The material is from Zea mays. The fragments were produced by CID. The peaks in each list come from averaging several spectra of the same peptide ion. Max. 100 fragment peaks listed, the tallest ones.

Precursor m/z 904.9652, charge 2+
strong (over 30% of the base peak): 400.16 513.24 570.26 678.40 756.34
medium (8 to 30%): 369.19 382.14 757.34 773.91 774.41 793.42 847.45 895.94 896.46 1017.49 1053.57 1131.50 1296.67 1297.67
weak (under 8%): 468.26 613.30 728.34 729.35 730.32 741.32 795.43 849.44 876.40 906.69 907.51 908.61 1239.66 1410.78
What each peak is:
* 369.19 = y3 +HGR
* 468.26 = y4 +V
* 678.40 = y6 +PI
* 793.42 = y7 +D
* 1053.57 = y9 +FL
* 1239.66 = y10 +W
* 1296.67 = y11 +G
* 773.91 = y13²⁺ +HL
* 847.45 = y14²⁺ +F
* 400.16 = b3 +DFH
* 513.24 = b4 +L
* 570.26 = b5 +G
* 756.34 = b6 +W
* 1131.50 = b9 +FLD
* 382.14 = b3-H2O
* 728.34 = a6
* 895.94 = precursor-H2O²⁺
* 896.46 = precursor-NH3²⁺
* 757.34 = b6 M+1
* 774.41 = y13²⁺ M+1
* 1297.67 = y11 M+1
Best hit: DFHLGWFLDPIVHGR
How sure: 0.99
Modified residues: none
Elemental formula: C87H121N23O20
Bonds covered: 10 of 14
Order taken from the database: F7-L8, P10-I11, H13-R15